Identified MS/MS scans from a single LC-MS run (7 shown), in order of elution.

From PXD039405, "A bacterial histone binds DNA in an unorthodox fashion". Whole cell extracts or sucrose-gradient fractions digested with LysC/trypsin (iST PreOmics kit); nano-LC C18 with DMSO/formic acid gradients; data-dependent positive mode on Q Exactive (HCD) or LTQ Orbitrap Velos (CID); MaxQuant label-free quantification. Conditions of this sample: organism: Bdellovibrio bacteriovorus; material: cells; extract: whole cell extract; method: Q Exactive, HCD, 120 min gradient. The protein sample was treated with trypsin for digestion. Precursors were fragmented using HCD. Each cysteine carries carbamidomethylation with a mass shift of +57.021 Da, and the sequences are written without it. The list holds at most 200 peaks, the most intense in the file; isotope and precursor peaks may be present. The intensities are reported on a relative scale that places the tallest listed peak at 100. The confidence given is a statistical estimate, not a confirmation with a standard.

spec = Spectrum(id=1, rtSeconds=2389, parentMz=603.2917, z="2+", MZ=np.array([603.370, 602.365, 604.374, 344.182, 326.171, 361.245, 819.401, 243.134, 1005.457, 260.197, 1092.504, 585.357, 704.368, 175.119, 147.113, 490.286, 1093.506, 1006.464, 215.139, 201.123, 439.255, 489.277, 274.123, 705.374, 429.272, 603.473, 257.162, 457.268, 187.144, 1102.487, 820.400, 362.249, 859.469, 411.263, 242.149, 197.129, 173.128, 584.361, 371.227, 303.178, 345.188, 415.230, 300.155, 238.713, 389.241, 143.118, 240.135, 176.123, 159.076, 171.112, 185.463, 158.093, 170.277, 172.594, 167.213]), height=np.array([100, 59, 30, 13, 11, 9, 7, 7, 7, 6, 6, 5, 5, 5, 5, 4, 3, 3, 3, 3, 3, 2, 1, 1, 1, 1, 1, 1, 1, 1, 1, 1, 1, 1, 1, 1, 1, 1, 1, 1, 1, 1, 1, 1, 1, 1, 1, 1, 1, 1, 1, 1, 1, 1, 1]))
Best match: LSGEDTNSVQR
Probability correct: 99%
Labelled peaks: y7 819.401; y9 1005.457; y6 704.368; y1 175.119; y9 iso1 1006.464; b2 201.123; y4 489.277; y6 iso1 705.374; y7 iso1 820.400; a2 173.128; y2 303.178; b3-18 240.135; y1 iso1 176.123; y1-17 158.093

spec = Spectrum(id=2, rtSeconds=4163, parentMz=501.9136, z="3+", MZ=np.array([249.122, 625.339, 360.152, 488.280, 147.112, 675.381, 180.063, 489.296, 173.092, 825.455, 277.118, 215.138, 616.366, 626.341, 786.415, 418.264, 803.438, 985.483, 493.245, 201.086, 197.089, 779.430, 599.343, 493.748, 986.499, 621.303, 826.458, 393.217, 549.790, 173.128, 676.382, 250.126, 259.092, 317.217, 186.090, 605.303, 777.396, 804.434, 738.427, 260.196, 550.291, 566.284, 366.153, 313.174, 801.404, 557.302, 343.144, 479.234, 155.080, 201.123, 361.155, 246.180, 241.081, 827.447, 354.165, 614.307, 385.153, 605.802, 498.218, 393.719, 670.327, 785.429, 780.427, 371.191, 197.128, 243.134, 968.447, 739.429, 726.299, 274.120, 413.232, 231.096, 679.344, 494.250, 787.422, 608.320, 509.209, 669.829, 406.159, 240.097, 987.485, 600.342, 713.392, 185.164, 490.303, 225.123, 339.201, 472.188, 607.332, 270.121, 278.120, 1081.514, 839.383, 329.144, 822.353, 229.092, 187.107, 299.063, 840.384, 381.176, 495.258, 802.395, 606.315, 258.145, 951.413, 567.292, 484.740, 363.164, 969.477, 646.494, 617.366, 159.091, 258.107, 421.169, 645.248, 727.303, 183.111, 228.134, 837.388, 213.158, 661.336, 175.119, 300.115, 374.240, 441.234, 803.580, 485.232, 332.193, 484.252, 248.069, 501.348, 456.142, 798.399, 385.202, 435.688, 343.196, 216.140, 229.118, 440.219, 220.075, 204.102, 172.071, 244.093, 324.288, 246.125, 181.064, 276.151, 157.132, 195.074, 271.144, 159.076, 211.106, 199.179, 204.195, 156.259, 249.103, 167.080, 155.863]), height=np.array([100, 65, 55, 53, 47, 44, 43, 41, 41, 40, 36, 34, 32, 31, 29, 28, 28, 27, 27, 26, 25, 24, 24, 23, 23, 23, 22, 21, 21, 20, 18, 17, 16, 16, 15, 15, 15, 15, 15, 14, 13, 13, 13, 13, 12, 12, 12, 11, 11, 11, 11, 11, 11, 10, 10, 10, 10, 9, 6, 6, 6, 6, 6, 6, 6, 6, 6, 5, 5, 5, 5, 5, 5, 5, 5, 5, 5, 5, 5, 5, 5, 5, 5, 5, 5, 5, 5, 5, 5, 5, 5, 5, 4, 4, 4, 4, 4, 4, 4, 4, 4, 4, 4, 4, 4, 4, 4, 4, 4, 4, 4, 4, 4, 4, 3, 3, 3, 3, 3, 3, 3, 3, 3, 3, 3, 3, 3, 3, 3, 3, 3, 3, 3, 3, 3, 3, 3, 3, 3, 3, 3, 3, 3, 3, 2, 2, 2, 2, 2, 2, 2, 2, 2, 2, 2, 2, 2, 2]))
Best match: FEELCSIHGGNLK
Probability correct: 99%
Labelled peaks: a2 249.122; y6 625.339; y5 488.280; y1 147.112; y8 825.455; b2 277.118; y6 iso1 626.341; y9 985.483; y9^2 493.245; y9^2 iso1 493.748; y8 iso1 826.458; y10^2 549.790; a2 iso1 250.126; y11-18^2 605.303; y7 738.427; y2 260.196; y10^2 iso1 550.291; int(HGGN) 366.153; y6^2 313.174; int(LCS-18) 343.144; int(LCS) 361.155; y11^2 614.307; y11-18^2 iso1 605.802; y12-18^2 iso1 670.327; y7 iso1 739.429; y8^2 413.232; y9^2 iso2 494.250; y6-17 608.320; y12-18^2 669.829; b3 406.159; b2 iso1 278.120; int(GGN) 229.092; y3 374.240

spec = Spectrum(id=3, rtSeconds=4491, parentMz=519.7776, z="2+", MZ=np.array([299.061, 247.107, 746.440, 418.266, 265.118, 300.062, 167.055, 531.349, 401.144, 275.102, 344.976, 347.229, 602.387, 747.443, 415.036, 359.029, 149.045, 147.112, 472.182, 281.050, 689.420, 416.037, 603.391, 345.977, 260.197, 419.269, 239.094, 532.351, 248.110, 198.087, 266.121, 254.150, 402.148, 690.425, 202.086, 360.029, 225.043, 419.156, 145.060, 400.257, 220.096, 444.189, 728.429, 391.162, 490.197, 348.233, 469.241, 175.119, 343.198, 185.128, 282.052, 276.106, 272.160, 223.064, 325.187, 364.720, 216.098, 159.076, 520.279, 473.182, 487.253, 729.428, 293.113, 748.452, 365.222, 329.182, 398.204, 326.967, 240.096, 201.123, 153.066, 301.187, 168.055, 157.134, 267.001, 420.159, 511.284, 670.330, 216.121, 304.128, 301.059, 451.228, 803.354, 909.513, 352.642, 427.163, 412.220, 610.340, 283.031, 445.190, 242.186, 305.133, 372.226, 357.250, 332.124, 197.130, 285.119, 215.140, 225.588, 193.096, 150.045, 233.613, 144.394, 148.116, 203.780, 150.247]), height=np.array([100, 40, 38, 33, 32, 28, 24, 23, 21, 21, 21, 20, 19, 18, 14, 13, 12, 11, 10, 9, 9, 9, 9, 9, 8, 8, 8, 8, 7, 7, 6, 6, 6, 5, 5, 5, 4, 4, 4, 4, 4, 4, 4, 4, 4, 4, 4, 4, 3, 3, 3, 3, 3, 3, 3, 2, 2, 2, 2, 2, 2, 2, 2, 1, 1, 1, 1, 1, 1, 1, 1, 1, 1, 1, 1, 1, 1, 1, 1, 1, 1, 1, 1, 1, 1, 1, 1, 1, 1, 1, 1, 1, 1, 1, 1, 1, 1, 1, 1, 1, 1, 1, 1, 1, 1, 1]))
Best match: EYGSAIASLK
Probability correct: 99%
Labelled peaks: y8 746.440; y4 418.266; a2 265.118; y5 531.349; b2-18 275.102; y3 347.229; y6 602.387; y8 iso1 747.443; y1 147.112; y7 689.420; y6 iso1 603.391; y2 260.197; y4 iso1 419.269; y5 iso1 532.351; int(GSA-18) 198.087; a2 iso1 266.121; int(SAI-18) 254.150; y7 iso1 690.425; b4-18 419.156; y4-18 400.257; y8-18 728.429; b5-18 490.197; y3 iso1 348.233; int(SAIA) 343.198; b2-18 iso1 276.106; int(SAI) 272.160; y8-18^2 364.720; int(GSA) 216.098; y8-18 iso1 729.428; b2 293.113; y8 iso2 748.452; y8-18^2 iso1 365.222; int(GSAI) 329.182; b4-18 iso1 420.159; y2-18 242.186; b3-18 332.124; y1 iso1 148.116

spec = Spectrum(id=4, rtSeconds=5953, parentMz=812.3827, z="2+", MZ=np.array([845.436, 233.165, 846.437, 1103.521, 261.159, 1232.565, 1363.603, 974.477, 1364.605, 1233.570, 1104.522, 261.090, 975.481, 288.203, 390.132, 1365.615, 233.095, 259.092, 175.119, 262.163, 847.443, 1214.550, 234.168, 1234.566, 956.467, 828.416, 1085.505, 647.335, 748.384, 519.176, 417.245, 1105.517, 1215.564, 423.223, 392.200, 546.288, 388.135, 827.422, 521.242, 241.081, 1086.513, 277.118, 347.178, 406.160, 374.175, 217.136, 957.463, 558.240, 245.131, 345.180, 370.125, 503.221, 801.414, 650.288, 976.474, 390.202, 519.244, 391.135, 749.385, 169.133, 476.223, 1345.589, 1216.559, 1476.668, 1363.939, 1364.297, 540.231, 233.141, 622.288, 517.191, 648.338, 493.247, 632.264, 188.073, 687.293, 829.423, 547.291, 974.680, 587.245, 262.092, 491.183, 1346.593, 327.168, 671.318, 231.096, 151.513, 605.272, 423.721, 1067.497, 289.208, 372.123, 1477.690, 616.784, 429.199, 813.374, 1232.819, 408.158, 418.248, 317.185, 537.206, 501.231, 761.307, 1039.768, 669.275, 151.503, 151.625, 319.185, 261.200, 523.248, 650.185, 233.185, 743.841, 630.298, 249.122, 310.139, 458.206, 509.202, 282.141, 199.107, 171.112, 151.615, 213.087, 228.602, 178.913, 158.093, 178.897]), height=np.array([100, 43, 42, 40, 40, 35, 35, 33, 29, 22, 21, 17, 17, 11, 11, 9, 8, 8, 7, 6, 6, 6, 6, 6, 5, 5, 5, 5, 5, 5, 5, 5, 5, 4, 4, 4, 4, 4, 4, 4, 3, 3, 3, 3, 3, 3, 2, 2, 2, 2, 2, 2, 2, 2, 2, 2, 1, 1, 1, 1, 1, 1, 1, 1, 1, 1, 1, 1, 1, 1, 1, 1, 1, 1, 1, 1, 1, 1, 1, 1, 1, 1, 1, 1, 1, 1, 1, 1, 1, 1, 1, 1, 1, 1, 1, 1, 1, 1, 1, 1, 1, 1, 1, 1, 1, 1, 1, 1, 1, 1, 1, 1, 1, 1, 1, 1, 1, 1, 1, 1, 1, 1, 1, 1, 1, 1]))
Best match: FLMEEEPTTEEIR
Probability correct: 99%
Labelled peaks: y7 845.436; a2 233.165; y7 iso1 846.437; y9 1103.521; b2 261.159; y10 1232.565; y11 1363.603; y8 974.477; y11 iso1 1364.605; y10 iso1 1233.570; y9 iso1 1104.522; int(ME) 261.090; y8 iso1 975.481; y2 288.203; int(MEE) 390.132; y11 iso2 1365.615; int(ME-28) 233.095; int(EE) 259.092; y1 175.119; b2 iso1 262.163; y7 iso2 847.443; y10-18 1214.550; a2 iso1 234.168; y10 iso2 1234.566; y8-18 956.467; y7-17 828.416; y9-18 1085.505; y5 647.335; y6 748.384; int(MEEE) 519.176; y3 417.245; y9 iso2 1105.517; y10-18 iso1 1215.564; y7^2 423.223; b3 392.200; y4 546.288; int(EEE) 388.135; y7-18 827.422; b4 521.242; int(EE-18) 241.081; y9-18 iso1 1086.513; int(LME) 374.175; int(LM-28) 217.136; y8-18 iso1 957.463; int(PTTEE) 558.240; int(LM) 245.131; int(EEE-18) 370.125; b5 650.288; int(MEE) iso1 391.135; y6 iso1 749.385; y11-18 1345.589; y10-18 iso2 1216.559; a5 622.288; y5 iso1 648.338; a4 493.247; y7-17 iso1 829.423; y4 iso1 547.291; int(ME) iso1 262.092; y11-18 iso1 1346.593; int(TE) 231.096; y7^2 iso1 423.721; y2 iso1 289.208; int(MEE-18) 372.123; y10^2 616.784; int(EPTT) 429.199; y3 iso1 418.248; int(PT) 199.107; int(PT-28) 171.112; int(TE-18) 213.087; y1-17 158.093

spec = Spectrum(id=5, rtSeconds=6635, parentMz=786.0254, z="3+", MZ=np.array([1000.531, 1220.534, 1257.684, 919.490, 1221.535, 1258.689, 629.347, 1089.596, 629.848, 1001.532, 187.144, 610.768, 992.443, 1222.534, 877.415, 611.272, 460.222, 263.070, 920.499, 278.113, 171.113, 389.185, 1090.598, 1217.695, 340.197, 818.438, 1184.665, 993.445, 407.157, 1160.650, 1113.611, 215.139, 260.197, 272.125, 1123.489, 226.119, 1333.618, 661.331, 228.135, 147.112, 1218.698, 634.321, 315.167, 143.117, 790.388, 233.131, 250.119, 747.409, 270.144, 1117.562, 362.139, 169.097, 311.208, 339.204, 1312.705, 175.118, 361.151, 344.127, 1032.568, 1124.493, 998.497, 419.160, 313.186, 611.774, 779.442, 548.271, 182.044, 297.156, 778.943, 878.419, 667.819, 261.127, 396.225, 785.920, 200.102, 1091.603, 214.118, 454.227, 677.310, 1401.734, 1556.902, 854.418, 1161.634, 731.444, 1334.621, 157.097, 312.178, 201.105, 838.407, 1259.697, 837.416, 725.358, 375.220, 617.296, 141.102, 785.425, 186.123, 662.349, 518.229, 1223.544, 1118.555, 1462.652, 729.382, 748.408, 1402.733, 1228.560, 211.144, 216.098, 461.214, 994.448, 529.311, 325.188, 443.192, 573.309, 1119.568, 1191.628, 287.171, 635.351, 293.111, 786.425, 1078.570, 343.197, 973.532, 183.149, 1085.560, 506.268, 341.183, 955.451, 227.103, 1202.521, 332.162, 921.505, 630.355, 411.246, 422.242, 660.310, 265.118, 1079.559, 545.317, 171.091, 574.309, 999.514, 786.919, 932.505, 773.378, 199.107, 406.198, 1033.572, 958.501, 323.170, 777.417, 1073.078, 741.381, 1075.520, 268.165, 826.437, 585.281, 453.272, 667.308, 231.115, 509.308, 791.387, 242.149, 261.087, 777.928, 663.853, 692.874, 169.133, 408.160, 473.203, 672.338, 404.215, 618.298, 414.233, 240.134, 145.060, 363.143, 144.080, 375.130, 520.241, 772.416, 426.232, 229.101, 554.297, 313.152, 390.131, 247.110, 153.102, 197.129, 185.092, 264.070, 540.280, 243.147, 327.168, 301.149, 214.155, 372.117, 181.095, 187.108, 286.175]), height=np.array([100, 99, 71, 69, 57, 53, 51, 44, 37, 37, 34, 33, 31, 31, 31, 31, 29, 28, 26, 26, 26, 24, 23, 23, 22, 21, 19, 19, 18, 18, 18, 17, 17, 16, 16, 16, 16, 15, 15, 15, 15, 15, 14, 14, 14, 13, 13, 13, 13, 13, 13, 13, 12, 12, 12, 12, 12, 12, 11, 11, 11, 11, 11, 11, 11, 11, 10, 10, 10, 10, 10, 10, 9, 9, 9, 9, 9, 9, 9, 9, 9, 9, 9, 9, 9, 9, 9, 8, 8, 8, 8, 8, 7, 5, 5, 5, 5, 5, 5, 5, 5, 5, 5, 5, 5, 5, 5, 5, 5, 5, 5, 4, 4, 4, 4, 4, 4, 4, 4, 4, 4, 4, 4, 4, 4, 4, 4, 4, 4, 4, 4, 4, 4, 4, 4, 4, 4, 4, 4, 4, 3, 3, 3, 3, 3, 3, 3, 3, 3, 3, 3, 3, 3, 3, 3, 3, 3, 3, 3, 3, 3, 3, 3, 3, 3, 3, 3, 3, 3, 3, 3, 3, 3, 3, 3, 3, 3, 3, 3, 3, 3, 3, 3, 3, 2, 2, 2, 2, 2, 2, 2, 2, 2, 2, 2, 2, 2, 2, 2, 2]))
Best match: GVDM(ox)VVNYELPMDSESYVHR
Probability correct: 99%
Labelled peaks: y10 1220.534; y10 iso1 1221.535; y10^2 610.768; y8 992.443; y10 iso2 1222.534; y7 877.415; y10^2 iso1 611.272; int(M(ox)VVN) 460.222; y8 iso1 993.445; int(NYE) 407.157; b3 272.125; y9 1123.489; y11 1333.618; y5 661.331; y6 790.388; int(VDM(ox)) 362.139; y1 175.118; int(PMD) 344.127; y9 iso1 1124.493; b4 419.160; int(VVN) 313.186; y10^2 iso2 611.774; y7 iso1 878.419; b5-64 454.227; y11 iso1 1334.621; b2 157.097; y2 312.178; b6 617.296; b5 518.229; y10 iso3 1223.544; y12 1462.652; y8 iso2 994.448; y10-18 1202.521; y3 411.246; int(YEL) 406.198; y11^2 667.308; y6 iso1 791.387; int(NYE) iso1 408.160; b6 iso1 618.298; int(VDM(ox)) iso1 363.143; int(NYEL) 520.241
Likely interfering peptide: VAGSPAGITALQMDIK (2+), giving y1 147.112; b2 171.113; b3 228.135; y2 260.197; b4 315.167; b7 540.280; y5 634.321; y6 747.409; y7 818.438; y8 919.490; y9 1032.568; y10 1089.596; y12 1257.684; y14 1401.734

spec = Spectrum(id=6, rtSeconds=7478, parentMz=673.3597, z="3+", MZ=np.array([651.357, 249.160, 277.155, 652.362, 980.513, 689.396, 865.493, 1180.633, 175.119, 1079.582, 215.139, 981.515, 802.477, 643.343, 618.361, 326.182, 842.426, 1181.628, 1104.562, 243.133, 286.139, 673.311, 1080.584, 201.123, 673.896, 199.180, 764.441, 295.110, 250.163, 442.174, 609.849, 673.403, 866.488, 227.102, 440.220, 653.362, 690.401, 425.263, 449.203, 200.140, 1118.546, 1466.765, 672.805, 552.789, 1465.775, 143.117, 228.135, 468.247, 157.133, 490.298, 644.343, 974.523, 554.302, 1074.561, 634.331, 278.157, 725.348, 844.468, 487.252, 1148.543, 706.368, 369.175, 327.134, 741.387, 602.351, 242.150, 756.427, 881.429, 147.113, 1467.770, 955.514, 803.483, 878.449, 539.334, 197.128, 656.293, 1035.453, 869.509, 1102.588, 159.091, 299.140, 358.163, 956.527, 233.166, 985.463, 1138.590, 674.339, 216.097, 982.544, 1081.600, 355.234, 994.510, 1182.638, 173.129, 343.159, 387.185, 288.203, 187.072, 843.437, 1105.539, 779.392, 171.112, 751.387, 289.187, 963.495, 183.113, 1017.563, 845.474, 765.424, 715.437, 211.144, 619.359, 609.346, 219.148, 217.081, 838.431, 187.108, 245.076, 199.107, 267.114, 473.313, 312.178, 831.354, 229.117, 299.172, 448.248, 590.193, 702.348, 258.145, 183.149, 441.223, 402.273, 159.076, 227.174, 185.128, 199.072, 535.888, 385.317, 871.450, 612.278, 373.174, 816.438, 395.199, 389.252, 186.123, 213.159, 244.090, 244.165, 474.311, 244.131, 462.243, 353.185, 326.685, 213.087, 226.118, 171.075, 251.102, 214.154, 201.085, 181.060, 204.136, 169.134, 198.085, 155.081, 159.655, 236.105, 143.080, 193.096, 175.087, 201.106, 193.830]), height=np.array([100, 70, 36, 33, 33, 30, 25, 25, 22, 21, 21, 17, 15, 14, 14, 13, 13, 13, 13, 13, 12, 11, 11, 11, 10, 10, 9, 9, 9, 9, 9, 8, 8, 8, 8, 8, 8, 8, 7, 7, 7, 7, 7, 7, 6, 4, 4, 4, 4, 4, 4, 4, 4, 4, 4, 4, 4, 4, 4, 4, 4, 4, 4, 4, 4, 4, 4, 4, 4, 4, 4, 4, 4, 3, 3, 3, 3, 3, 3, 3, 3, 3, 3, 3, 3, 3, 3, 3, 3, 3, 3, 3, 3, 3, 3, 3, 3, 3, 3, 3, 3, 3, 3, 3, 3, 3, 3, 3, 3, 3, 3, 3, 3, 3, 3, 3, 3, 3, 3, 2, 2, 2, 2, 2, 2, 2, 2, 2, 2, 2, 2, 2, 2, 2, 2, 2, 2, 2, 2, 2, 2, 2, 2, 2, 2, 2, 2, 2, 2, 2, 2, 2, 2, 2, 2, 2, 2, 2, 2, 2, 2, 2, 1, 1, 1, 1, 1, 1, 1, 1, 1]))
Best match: LYYIGDITVDTIPEIHR
Probability correct: 99%
Labelled peaks: y5 651.357; a2 249.160; b2 277.155; y5 iso1 652.362; y8 980.513; y7 865.493; y10 1180.633; y1 175.119; y9 1079.582; int(IT) 215.139; y8 iso1 981.515; y5^2 326.182; y10 iso1 1181.628; int(IGD) 286.139; y9 iso1 1080.584; int(TV) 201.123; y6 764.441; a2 iso1 250.163; int(PE) 227.102; b3 440.220; y5 iso2 653.362; y3 425.263; int(YIGD) 449.203; y13 1465.775; int(IG-28) 143.117; y4 554.302; y5-17 634.331; b2 iso1 278.157; b6 725.348; int(YY) 327.134; int(IT-18) 197.128; int(YY-28) 299.140; y10 iso2 1182.638; int(TV-28) 173.129; int(GDIT) 387.185; int(IG) 171.112; y8-17 963.495; int(TV-18) 183.113; int(IP) 211.144; int(DT) 217.081; b7 838.431; int(PE-28) 199.107; y2 312.178; int(DI) 229.117; int(IP-28) 183.149; b3 iso1 441.223; int(DT-18) 199.072; y15^2 871.450; y5^2 iso1 326.685
Likely interfering peptide: IEDYYFATSQLAQTTLR (3+), giving b2 243.133; y2 288.203; b3 358.163; y3 389.252; y4 490.298; y5 618.361; y6 689.396; y7 802.477; b6 831.354; y9 1017.563

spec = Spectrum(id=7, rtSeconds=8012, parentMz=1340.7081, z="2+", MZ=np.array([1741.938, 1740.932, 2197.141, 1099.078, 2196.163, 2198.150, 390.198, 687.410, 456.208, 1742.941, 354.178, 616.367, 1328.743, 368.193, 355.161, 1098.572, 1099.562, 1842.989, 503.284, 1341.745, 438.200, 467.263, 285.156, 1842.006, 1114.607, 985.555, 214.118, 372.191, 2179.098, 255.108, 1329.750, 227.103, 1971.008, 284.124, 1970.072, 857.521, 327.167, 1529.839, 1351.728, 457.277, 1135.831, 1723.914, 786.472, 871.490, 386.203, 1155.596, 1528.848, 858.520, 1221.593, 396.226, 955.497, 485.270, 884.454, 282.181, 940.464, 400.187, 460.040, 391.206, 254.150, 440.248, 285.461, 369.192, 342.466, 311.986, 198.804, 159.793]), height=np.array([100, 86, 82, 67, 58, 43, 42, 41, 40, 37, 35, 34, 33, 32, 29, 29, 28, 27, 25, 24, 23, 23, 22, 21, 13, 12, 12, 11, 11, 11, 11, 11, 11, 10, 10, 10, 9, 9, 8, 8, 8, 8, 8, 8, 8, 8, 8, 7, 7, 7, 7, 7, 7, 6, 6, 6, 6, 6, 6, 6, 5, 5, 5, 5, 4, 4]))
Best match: VNASLPEGATPDTVTLEQAVALINEK
Probability correct: 99%
Labelled peaks: y16 iso1 1741.938; y16 1740.932; y21^2 iso1 1099.078; y21 2196.163; y3 390.198; y6 687.410; int(PEGAT) 456.208; y16 iso2 1742.941; b4-18 354.178; y5 616.367; y12 1328.743; b4-17 355.161; y21^2 1098.572; y4 503.284; b5-18 467.263; b3 285.156; y17 1842.006; y10 1114.607; y9 985.555; b2 214.118; b4 372.191; y21-17 2179.098; y12 iso1 1329.750; int(PE) 227.103; int(PEG) 284.124; y19 1970.072; y8 857.521; int(GATP) 327.167; y14 iso1 1529.839; a5 457.277; y16-17 1723.914; y7 786.472; int(NASL) 386.203; y14 1528.848; y8 iso1 858.520; b5 485.270; b10 940.464; y3 iso1 391.206